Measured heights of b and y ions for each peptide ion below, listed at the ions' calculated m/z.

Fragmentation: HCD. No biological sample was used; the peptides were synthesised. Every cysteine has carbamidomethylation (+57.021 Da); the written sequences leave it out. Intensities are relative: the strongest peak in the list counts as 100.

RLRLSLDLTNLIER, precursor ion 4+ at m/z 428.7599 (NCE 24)
175.119 12 y1
209.126 3 y3(2+)
265.668 6 y4(2+)
304.162 57 y2
322.690 2 y5(2+)
356.889 4 b9(3+)
417.246 59 y3
427.764 39 b7(2+)
484.306 50 b8(2+)
530.330 19 y4
591.851 100 b10(2+)
644.373 15 y5
648.393 23 b11(2+)

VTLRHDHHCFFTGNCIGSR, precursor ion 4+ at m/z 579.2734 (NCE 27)
175.119 6 y1
201.123 3 b2
216.632 2 y4(2+)
262.151 3 y2
296.647 6 y5(2+)
319.172 100 y3
432.257 35 y4
435.209 2 b10(3+)
498.760 5 b8(2+)
506.237 1 y9(2+)
517.914 4 b12(3+)
574.935 16 b14(3+)
578.775 27 b9(2+)
592.287 22 y5
628.279 10 b15(3+)
652.309 15 b10(2+)
706.330 5 y6
722.394 9 b6
725.844 16 b11(2+)
763.352 6 y7
776.367 6 b12(2+)
804.878 13 b13(2+)
859.453 4 b7
861.900 35 b14(2+)
864.399 3 y8
941.915 9 b15(2+)
996.512 2 b8

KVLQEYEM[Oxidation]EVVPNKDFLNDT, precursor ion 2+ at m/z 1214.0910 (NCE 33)
228.171 5 b2
341.255 11 b3
349.135 8 y3
462.219 3 y4
469.313 7 b4
598.356 17 b5
609.288 5 y5
724.315 2 y6
761.419 15 b6
852.410 15 y7
890.462 15 b7
909.951 7 b15(2+)
966.453 7 y8
983.485 6 b16(2+)
1037.497 6 b8
1040.027 3 b17(2+)
1063.505 100 y9
1097.048 4 b18(2+)
1162.574 17 y10
1166.540 13 b9
1261.642 3 y11
1265.608 23 b10
1364.677 33 b11

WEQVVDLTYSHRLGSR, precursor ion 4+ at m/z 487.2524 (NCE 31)
175.119 4 y1
294.682 1 y5(2+)
316.129 10 b2
319.172 1 y3
325.842 4 y8(3+)
359.525 4 y9(3+)
363.212 6 y6(2+)
397.219 2 y10(3+)
406.728 27 y7(2+)
432.257 3 y4
435.562 1 y11(3+)
444.188 20 b3
468.585 2 y12(3+)
488.260 75 y8(2+)
538.783 97 y9(2+)
543.256 17 b4
595.325 44 y10(2+)
642.325 1 b5
652.839 100 y11(2+)
702.373 29 y12(2+)
751.907 8 y13(2+)
757.352 8 b6

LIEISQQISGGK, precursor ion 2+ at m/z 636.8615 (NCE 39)
147.113 100 y1
204.134 34 y2
227.175 82 b2
261.156 31 y3
348.188 80 y4
356.218 26 b3
461.272 41 y5
589.330 17 y6
717.389 14 y7
804.421 60 y8
917.505 23 y9
1046.548 30 y10

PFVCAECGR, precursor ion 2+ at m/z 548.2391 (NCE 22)
245.128 65 b2
344.197 32 b3
392.171 9 y3
426.179 7 y7(2+)
499.713 9 y8(2+)
521.214 12 y4
575.265 4 b5
592.251 21 y5
752.281 69 y6
851.350 100 y7
998.418 25 y8

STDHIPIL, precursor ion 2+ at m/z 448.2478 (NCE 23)
132.102 87 y1
189.087 13 b2
245.186 10 y2
326.158 23 b6(2+)
342.239 16 y3
382.701 14 b7(2+)
404.732 5 y7(2+)
441.173 7 b4
455.323 2 y4
554.257 46 b5
651.310 32 b6
707.409 16 y6
764.394 100 b7
808.456 4 y7

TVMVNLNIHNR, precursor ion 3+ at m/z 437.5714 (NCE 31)
175.119 19 y1
201.123 49 b2
213.614 3 y3(2+)
270.156 2 y4(2+)
289.162 23 y2
327.178 3 y5(2+)
332.164 4 b3
383.720 12 y6(2+)
426.221 59 y3
440.741 31 y7(2+)
490.275 18 y8(2+)
539.305 33 y4
545.275 1 b5
555.795 16 y9(2+)
605.330 1 y10(2+)
653.348 80 y5
766.432 41 y6
880.475 100 y7
979.543 15 y8

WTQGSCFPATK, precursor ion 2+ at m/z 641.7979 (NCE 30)
147.113 11 y1
248.160 18 y2
288.134 26 b2
319.198 10 y3
362.178 1 y6(2+)
405.694 2 y7(2+)
416.193 4 b3
416.250 100 y4
498.234 11 y9(2+)
548.758 9 y10(2+)
560.246 4 b5
563.319 23 y5
723.349 21 y6
810.381 25 y7
867.403 99 y8
995.461 66 y9
1096.509 43 y10

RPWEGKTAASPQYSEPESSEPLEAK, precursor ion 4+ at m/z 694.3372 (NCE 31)
147.113 14 y1
218.150 18 y2
279.168 8 y5(2+)
347.193 6 y3
437.226 8 b12(3+)
542.780 31 b10(2+)
543.769 100 y10(2+)
557.329 65 y5
569.283 14 b4
591.307 7 b11(2+)
655.336 72 b12(2+)
736.868 16 b13(2+)
772.357 10 b21(3+)
773.404 20 y7
780.384 13 b14(2+)
844.905 37 b15(2+)
845.894 24 y15(2+)
860.436 56 y8
989.479 18 y9
997.521 10 b9
1084.553 18 b10
1086.531 74 y10

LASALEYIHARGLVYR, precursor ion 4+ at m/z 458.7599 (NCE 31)
175.119 9 y1
185.128 23 b2
272.160 7 b3
324.523 5 y8(3+)
362.217 2 y9(3+)
382.232 2 y6(2+)
416.572 4 y10(3+)
417.751 7 y7(2+)
459.586 3 y11(3+)
486.280 27 y8(2+)
497.281 16 y12(3+)
520.960 7 y13(3+)
542.822 25 y9(2+)
549.970 7 y14(3+)
553.307 14 b15(3+)
607.356 4 y5
613.338 3 b11(2+)
624.354 84 y10(2+)
688.875 100 y11(2+)
745.417 68 y12(2+)
780.936 21 y13(2+)
824.452 5 y14(2+)
829.457 4 b15(2+)